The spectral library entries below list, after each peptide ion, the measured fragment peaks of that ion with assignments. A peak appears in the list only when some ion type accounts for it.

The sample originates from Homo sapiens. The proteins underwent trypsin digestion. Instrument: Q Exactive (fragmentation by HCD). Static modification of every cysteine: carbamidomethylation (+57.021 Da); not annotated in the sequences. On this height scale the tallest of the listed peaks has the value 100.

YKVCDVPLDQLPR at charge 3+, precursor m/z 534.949
'101.071' '7.3' = imm(Q), '136.075' '46.5' = imm(Y)
'175.119' '18.2' = y1, '183.149' '30.8' = internal PL-CO
'211.144' '8.3' = internal PL, '255.144' '13.9' = y2-NH3
'257.160' '13.1' = y4++, '260.106' '7.0' = internal VC
'272.171' '31.2' = y2, '292.165' '11.3' = b2
'326.171' '16.8' = internal PLD, '333.650' '8.6' = b5++
'375.133' '23.2' = internal VCD, '385.255' '19.0' = y3
'391.233' '10.6' = b3, '419.742' '36.3' = y7++
'474.201' '10.0' = internal VCDV, '496.286' '12.3' = y4-NH3
'513.313' '63.0' = y4, '628.340' '100.0' = y5
'666.289' '42.8' = b5, '741.423' '53.3' = y6
'765.358' '49.5' = b6, '838.477' '76.7' = y7
Confidence: secure, 99%

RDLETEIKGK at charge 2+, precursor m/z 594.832
'101.108' '1.7' = imm(K), '102.055' '2.6' = imm(E)
'129.102' '100.0' = y1-H2O, '130.086' '6.6' = y1-NH3
'147.113' '10.9' = y1, '186.123' '14.3' = y2-H2O
'187.108' '4.5' = y2-NH3, '204.134' '69.7' = y2
'242.186' '5.2' = internal IK, '272.135' '5.4' = b2
'314.218' '7.1' = y3-H2O, '332.229' '25.0' = y3
'363.674' '2.4' = b6-H2O++, '385.218' '1.5' = b3
'445.313' '11.2' = y4, '486.264' '1.8' = a4
'512.774' '9.4' = b9-H2O++, '514.261' '10.2' = b4
'521.779' '19.3' = b9++, '585.826' '21.7' = precursor-H2O++
'597.298' '3.0' = b5-H2O, '615.308' '6.9' = b5
'675.402' '3.1' = y6, '716.355' '10.4' = a6
'726.339' '2.8' = b6-H2O, '727.324' '7.5' = b6-NH3
'744.350' '94.7' = b6, '829.439' '24.8' = a7
'839.422' '2.8' = b7-H2O, '840.405' '3.2' = b7-NH3
'857.434' '67.7' = b7, '917.528' '2.5' = y8
'968.502' '8.1' = b8-NH3, '985.528' '71.7' = b8
'1014.550' '2.6' = y9-H2O, '1024.541' '2.6' = b9-H2O
'1032.554' '2.0' = y9, '1042.550' '8.0' = b9
Confidence: secure, 99%

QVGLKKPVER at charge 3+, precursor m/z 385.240
'101.071' '3.1' = a1, '169.133' '3.6' = internal PV-CO
'175.119' '17.6' = y1, '197.128' '2.7' = internal PV
'200.139' '10.6' = a2, '210.123' '5.4' = b2-H2O
'211.108' '4.7' = b2-NH3, '242.186' '2.2' = internal LK
'250.645' '26.9' = y4++, '257.197' '10.6' = internal KK
'267.145' '8.0' = b3-H2O, '287.134' '2.9' = y2-NH3
'299.207' '1.7' = internal GLK, '304.161' '10.6' = y2
'306.179' '1.7' = y5-NH3++, '309.530' '7.3' = y8+++
'314.692' '4.8' = y5++, '318.713' '3.9' = b6-H2O++
'326.170' '1.6' = internal PVE, '378.739' '6.3' = y6++
'379.236' '8.0' = precursor-H2O+++, '379.564' '11.0' = precursor-NH3+++
'380.229' '7.0' = b4-H2O, '403.229' '16.5' = y3
'427.302' '4.5' = internal GLKK, '455.280' '1.8' = y8-NH3++
'463.792' '20.5' = y8++, '483.256' '4.6' = y4-NH3
'500.281' '100.0' = y4, '508.323' '6.5' = b5-H2O
'513.325' '1.9' = y9++, '628.376' '17.6' = y5
'636.414' '2.7' = b6-H2O, '637.404' '2.8' = b6-NH3
'756.470' '4.9' = y6
Confidence: secure, 99%

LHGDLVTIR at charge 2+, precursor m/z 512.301
'110.071' '29.4' = imm(H), '158.092' '1.5' = y1-NH3
'175.119' '10.9' = y1, '187.144' '1.4' = internal TI-CO
'195.087' '5.2' = internal HG, '215.138' '1.4' = internal TI
'223.155' '16.1' = a2, '251.150' '40.4' = b2
'271.176' '1.8' = y2-NH3, '286.139' '1.9' = internal GDL
'288.202' '1.4' = y2, '308.171' '2.9' = b3
'310.113' '2.5' = internal HGD, '372.224' '2.4' = y3-NH3
'389.249' '3.6' = y3, '423.197' '3.1' = b4
'446.752' '3.3' = y8-H2O++, '455.757' '67.3' = y8++
'488.318' '4.6' = y4, '503.294' '1.5' = precursor-H2O++
'601.401' '24.5' = y5, '716.427' '11.1' = y6
'718.385' '1.1' = b7-H2O, '736.396' '1.2' = b7
'755.438' '1.4' = y7-H2O, '756.424' '1.3' = y7-NH3
'773.448' '100.0' = y7, '910.507' '3.9' = y8
Confidence: secure, 99%

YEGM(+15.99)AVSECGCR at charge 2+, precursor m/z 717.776
'136.075' '32.6' = imm(Y), '175.119' '4.8' = y1
'205.064' '9.7' = internal GM(+15.99), '265.118' '26.9' = a2
'276.101' '12.9' = internal GM(+15.99)A, '293.113' '15.5' = b2
'316.095' '8.1' = internal EGM(+15.99)-H2O, '318.147' '1.5' = internal M(+15.99)AV
'334.107' '3.6' = internal EGM(+15.99), '350.134' '18.6' = b3
'375.169' '3.2' = internal GM(+15.99)AV, '392.170' '6.6' = y3
'405.142' '4.0' = internal EGM(+15.99)A, '433.170' '1.9' = b4-CH4SO
'497.169' '7.1' = b4, '504.209' '6.0' = b5-CH4SO
'535.174' '2.5' = y4-NH3, '540.212' '5.4' = a5
'552.200' '16.6' = y4, '568.203' '3.6' = b5
'603.275' '4.3' = b6-CH4SO, '681.242' '14.0' = y5
'685.774' '6.7' = precursor-CH4SO++, '750.265' '2.1' = y6-H2O
'751.250' '2.0' = y6-NH3, '768.274' '100.0' = y6
'867.342' '46.4' = y7, '938.379' '50.5' = y8
'1021.412' '5.4' = y9-CH4SO, '1078.437' '33.5' = y10-CH4SO
'1085.415' '3.6' = y9, '1142.435' '24.2' = y10
'1207.479' '4.4' = y11-CH4SO, '1271.474' '3.2' = y11
Confidence: secure, 99%